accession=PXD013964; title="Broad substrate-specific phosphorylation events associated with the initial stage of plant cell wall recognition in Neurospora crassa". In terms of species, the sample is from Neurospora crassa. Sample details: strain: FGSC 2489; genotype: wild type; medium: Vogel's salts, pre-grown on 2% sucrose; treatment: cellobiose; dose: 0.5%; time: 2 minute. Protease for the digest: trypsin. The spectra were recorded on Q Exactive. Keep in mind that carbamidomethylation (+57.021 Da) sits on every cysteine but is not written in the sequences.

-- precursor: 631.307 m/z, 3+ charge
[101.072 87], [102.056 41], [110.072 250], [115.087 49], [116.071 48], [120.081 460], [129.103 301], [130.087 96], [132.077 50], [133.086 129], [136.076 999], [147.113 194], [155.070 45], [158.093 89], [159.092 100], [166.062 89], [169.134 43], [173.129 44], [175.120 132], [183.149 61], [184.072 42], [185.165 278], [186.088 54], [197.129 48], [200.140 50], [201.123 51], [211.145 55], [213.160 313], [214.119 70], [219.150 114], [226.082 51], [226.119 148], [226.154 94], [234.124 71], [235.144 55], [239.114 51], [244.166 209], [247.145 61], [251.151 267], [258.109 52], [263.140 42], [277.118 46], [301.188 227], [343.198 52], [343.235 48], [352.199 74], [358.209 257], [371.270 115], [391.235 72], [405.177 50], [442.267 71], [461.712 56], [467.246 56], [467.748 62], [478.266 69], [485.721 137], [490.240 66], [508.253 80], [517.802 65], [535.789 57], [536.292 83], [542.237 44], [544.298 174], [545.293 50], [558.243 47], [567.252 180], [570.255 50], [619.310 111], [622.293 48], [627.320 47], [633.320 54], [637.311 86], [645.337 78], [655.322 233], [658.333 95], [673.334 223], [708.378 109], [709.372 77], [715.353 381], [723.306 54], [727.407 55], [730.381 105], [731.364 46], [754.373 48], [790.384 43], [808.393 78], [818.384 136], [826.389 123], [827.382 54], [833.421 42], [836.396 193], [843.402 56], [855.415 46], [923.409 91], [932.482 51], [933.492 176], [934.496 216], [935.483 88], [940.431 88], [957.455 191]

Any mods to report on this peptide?
The answer is no.

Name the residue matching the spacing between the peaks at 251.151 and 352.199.
gap=101.048; residue=threonine (T); residue mass=101.048

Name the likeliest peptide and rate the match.
IHTSSFYVNQGNWGGPK - 99%

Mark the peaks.
immonium Q (101.07) | immonium H (110.07) | immonium F (120.08) | y_1-H2O (129.10) | y_1-NH3 (130.09) | immonium Y (136.08) | y_1 (147.11) | internal-QG-CO (158.09) | immonium W (159.09) | internal-QG (186.09) | internal-VN (214.12) | y_2-H2O (226.15) | internal-YV-CO (235.14) | internal-HT (239.11) | y_2 (244.17) | b_2 (251.15) | internal-YV (263.14) | y_3 (301.19) | b_3 (352.20) | y_4 (358.21) | b_5-H2O (508.25) | a_6 (645.34) | b_6-H2O (655.32) | y_6 (658.33) | b_6 (673.33) | y_7 (715.35) | b_7-H2O (818.38) | y_8-NH3 (826.39) | b_7 (836.40) | y_9-NH3 (940.43) | y_9 (957.46)

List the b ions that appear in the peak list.
b2, b3, b6 and b7.

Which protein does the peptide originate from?
Peroxisomal dehydratase (NCU09138, Q7S2L1), residues 147 to 163.

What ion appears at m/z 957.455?
The annotation at m/z 957.455 is y_9, which stands for the last 9 residues (NQGNWGGPK), charge 1+.